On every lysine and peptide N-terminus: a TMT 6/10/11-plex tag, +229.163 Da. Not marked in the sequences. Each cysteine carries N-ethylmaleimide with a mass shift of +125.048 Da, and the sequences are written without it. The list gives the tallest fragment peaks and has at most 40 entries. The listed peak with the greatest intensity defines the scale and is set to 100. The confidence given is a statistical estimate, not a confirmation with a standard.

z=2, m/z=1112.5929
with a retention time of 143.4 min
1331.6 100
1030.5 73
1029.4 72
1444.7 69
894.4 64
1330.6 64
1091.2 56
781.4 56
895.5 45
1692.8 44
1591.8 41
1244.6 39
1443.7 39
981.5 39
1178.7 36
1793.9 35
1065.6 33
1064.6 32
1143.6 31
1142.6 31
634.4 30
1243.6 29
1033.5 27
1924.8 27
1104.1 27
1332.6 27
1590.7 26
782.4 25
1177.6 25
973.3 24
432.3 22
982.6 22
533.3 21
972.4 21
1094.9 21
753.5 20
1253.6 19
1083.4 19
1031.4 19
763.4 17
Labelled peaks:
b2 432.3
b3 533.3
b4 634.4
a5 753.5
b5-H2O 763.4
b5 781.4
b5 13C 782.4
b6 894.4
b6 13C 895.5
y8 972.4
b7 981.5
b7 13C 982.6
y9 1029.4
b8-H2O 1064.6
y10 1142.6
b9-H2O 1177.6
y11 1243.6
y12 1330.6
y13 1443.7
y14 1590.7
ID: AMTTFLSTLGAQCVIASR
Assignment confidence: 99%
Other candidates: nothing close
Elemental formula: C94[13C]4H163N24[15N]O29S2
Calculated mass: 2223.1595 Da
Mass error: +5.3 ppm
Matched intensity: 48%
Bonds covered: 9 of 17
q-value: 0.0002
Taxon: Mus musculus

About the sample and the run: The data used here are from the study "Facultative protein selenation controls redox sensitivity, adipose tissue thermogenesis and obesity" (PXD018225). The material is from Mus musculus. Digestion enzyme: trypsin. The instrument in this experiment was LTQ Orbitrap Velos; ions were fragmented by CID. Fragment tolerance: 0.5 m/z.